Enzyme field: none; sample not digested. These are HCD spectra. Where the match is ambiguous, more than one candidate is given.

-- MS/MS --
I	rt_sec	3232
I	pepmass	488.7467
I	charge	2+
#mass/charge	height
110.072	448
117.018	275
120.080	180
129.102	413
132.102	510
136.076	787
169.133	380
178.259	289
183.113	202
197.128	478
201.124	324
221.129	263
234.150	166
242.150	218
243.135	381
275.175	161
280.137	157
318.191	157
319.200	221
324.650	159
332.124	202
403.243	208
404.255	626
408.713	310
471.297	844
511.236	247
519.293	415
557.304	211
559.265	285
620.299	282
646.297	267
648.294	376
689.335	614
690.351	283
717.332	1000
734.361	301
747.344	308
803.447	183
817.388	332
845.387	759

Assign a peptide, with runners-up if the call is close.
[Gln->pyro-Glu]-QGYARSAQL 0.99

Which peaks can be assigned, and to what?
| m/z | ion |
|---|---|
| 132.102 | y1 |
| 136.076 | Y immonium |
| 242.150 | y2-18 |
| 243.135 | y2-17 |
| 280.137 | b5(2+) |
| 332.124 | b3 |
| 557.304 | y5-17 |
| 559.265 | b5 |
| 646.297 | b6 |
| 689.335 | a7 |
| 717.332 | b7 |
| 845.387 | b8 |

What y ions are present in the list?
y1.